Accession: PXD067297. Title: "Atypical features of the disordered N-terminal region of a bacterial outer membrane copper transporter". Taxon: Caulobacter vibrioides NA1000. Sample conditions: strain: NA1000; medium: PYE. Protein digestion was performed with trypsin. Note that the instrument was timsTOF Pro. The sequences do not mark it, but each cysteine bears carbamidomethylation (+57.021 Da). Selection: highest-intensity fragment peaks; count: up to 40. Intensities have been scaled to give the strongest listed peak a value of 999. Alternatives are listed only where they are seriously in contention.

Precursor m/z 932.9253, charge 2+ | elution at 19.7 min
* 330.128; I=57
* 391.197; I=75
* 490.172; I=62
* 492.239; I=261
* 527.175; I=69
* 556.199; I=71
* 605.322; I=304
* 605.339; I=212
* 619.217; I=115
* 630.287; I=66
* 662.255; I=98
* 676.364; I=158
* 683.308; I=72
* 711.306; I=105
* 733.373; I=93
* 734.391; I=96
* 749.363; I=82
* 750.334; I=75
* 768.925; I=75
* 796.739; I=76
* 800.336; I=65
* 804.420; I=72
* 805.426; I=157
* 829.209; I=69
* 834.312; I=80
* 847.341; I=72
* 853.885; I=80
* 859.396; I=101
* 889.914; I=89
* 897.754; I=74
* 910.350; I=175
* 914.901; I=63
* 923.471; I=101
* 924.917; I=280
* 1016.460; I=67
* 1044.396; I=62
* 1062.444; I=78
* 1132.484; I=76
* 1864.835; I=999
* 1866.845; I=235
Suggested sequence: SADTEDTNVQAGAITTDR
Confidence: almost certain, 99%
Molecular formula: C73H121N23O34; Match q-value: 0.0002; Protein: TonB-dependent receptor (CCNA_03096, A0A0H3CC95); Species: Caulobacter vibrioides; Precursor neutral mass: 1863.836 Da; Peptide ends: one end was not made by the enzyme
Fragment annotation: 391.197 = y3 | 492.239 = y4 | 605.322 = y5 | 676.364 = y6 | 733.373 = y7 | 804.420 = y8 | 853.885 = y16++ | 619.217 = b6 | 834.312 = b8 | 1132.484 = b11 | 1044.396 = b10-NH3 | 1864.835 = p